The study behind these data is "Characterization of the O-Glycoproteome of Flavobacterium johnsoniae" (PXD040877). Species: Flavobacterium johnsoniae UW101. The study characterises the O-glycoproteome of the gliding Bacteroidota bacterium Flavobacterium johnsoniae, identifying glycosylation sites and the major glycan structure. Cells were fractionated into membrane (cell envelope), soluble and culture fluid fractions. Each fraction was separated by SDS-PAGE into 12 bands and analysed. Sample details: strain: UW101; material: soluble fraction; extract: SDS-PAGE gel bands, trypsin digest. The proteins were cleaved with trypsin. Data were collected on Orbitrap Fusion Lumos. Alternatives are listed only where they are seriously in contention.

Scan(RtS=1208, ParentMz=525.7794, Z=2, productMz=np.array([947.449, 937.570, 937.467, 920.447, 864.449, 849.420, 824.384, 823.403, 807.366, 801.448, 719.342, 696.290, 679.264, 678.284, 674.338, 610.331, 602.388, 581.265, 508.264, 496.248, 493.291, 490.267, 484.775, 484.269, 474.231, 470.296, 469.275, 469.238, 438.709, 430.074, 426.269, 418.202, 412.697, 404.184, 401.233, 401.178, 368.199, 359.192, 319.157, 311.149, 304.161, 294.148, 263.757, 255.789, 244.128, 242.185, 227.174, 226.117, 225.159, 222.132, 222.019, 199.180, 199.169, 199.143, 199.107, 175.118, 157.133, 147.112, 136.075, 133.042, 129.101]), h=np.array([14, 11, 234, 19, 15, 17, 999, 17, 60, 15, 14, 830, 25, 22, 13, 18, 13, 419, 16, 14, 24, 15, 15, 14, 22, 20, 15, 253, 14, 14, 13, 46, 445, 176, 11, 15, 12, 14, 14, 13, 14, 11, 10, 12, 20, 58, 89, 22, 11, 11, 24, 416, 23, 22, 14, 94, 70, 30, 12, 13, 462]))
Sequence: ILKDYNER, probability 99%
Chemical formula: C46H75N13O15; Monoisotopic mass: 1049.5506 Da; Precursor mass error: -6.0 ppm; Cleavages seen: 7 of 7; Protein: histidine kinase (Fjoh_3354, A5FEK4); Position in protein: 201-208; Protein's organism: Flavobacterium johnsoniae
Interpreted peaks:
mz,ion
824.384,y6
696.290,y5
412.697,y6^2
581.265,y4
199.180,a2
469.238,y7^2
937.467,y7
404.184,y6-NH3^2
175.118,y1
227.174,b2
807.366,y6-NH3
242.185,internal-LK
418.202,y3
679.264,y5-NH3
678.284,y5-H2O
244.128,internal-KD
470.296,b4
920.447,y7-NH3
401.178,y3-NH3
304.161,y2
136.075,imm(Y)